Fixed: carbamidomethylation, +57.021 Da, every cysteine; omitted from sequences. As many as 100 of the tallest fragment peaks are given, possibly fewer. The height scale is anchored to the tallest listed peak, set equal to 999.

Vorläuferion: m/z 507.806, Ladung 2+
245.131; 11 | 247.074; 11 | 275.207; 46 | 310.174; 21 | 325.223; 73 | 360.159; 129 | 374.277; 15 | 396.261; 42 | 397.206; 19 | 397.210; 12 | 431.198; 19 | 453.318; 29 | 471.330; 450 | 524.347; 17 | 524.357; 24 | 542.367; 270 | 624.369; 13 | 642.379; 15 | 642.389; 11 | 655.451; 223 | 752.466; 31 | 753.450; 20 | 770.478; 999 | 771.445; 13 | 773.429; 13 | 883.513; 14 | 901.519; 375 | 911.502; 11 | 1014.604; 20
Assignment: LMDIAPVKK, 99%
PTMs: none | Chemical formula: C46H83N11O12S | Matched intensity: 95% | Bond coverage: 7 of 8 | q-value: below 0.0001
Labelled peaks: 245.131 -> b(2); 247.074 -> internal MD; 275.207 -> y(2); 325.223 -> internal PVK; 360.159 -> b(3); 374.277 -> y(3); 396.261 -> internal APVK; 397.210 -> internal DIAP; 431.198 -> internal MDIA; 453.318 -> y(4)-H2O; 471.330 -> y(4); 542.367 -> y(5); 655.451 -> y(6); 752.466 -> y(7)-H2O; 753.450 -> y(7)-NH3; 770.478 -> y(7); 883.513 -> y(8)-H2O; 901.519 -> y(8); 1014.604 -> prec

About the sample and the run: The sample under study is from Chryseobacterium nematophagum. Sample conditions: material: culture supernatant (secreted proteins); time: overnight culture; extract: TCA precipitation. Protein digestion was performed with trypsin. These spectra were measured on timsTOF HT.